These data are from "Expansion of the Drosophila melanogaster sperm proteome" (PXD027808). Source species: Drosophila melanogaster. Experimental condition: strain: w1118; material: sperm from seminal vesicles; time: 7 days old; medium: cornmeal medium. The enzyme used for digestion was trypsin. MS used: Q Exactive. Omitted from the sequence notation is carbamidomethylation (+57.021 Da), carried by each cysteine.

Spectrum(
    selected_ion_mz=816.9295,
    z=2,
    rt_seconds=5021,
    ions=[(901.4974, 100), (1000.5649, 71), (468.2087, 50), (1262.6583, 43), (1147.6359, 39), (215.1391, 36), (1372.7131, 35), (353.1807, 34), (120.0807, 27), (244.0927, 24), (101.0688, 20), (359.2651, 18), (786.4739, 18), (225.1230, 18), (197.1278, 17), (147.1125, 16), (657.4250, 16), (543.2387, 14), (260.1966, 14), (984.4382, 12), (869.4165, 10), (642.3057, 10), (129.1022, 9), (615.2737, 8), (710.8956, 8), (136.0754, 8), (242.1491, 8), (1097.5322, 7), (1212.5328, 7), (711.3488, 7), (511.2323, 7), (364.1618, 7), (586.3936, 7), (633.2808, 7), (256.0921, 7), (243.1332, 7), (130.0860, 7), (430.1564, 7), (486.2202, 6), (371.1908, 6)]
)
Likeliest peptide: ELQDFVDEANIVLK
Posterior probability: 99%
PTMs: none; Elemental formula: C73H117N17O25; Precursor mass error: +2.3 ppm; Share of listed intensity explained: 81%; Backbone bonds with an ion: 11 of 13; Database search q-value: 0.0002; Source protein: Male fertility factor kl5 (kl-5, Q5LJN5); Protein positions: 1194-1207; Taxon: Drosophila melanogaster; Measured neutral mass: 1631.844 Da; Stretches of unproven order: E1-L2, N10-I11
Marked peaks: F immonium (120.0807); y1-H2O+ (129.1022); y1-NH3+ (130.0860); y1+ (147.1125); a2+ (215.1391); b2-H2O+ (225.1230); int. LQ (242.1491); b2+ (243.1332); int. QD (244.0927); y2+ (260.1966); b3-H2O+ (353.1807); y3+ (359.2651); b3+ (371.1908); int. DEAN (430.1564); b4-H2O+ (468.2087); b4+ (486.2202); y5+ (586.3936); b5-H2O+ (615.2737); b5+ (633.2808); y6+ (657.4250); y7+ (786.4739); y8+ (901.4974); y9+ (1000.5649); y10+ (1147.6359); y11+ (1262.6583); y12-H2O+ (1372.7131)
Probably mixed in: DGTFDLDSASLFGCK (2+, m/z 816.86): y3+ (364.1618); y4+ (511.2323); y6+ (711.3488); y8+ (869.4165); y9+ (984.4382); y10+ (1097.5322)